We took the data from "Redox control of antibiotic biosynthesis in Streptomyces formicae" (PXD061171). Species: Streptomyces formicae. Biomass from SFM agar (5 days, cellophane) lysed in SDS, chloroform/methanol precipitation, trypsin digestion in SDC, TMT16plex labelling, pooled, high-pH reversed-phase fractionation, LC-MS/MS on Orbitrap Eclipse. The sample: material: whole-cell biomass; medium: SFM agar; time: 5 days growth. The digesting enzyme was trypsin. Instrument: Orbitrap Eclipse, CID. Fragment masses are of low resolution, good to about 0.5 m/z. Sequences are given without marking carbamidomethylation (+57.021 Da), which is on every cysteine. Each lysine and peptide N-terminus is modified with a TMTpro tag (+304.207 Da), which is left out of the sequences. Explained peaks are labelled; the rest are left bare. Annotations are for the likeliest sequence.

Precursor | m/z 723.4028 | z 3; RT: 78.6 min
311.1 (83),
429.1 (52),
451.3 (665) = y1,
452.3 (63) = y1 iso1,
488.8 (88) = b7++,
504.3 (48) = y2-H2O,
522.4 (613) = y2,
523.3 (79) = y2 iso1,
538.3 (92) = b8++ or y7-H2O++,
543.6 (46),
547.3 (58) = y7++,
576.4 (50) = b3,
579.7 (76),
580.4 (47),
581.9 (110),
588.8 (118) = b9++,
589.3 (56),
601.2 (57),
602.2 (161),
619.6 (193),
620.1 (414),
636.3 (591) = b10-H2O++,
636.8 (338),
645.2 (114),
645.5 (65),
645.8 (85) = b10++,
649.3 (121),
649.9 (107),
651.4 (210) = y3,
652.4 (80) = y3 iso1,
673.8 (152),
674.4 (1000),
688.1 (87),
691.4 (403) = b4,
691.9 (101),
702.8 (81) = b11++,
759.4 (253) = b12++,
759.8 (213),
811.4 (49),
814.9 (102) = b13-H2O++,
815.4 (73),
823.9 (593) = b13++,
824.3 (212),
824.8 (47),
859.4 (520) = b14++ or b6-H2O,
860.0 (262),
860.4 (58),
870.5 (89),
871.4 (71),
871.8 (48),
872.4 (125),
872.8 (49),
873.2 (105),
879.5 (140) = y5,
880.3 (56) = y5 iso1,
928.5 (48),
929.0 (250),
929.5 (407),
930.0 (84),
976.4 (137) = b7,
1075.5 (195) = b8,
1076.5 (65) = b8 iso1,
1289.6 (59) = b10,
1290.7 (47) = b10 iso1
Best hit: AAEDADVVTIDLEAK, 0.99
Molecular formula: C82[13C]14H160N18[15N]4O33 | Monoisotopic mass: 2167.1869 Da | Error: -0.2 ppm | Matched intensity: 50% | Backbone bonds with an ion: 10 of 14 | Protein: Trigger factor (tig, A0A291Q7S0) | Position in protein: 158-172 | Observed mass: 2167.187 Da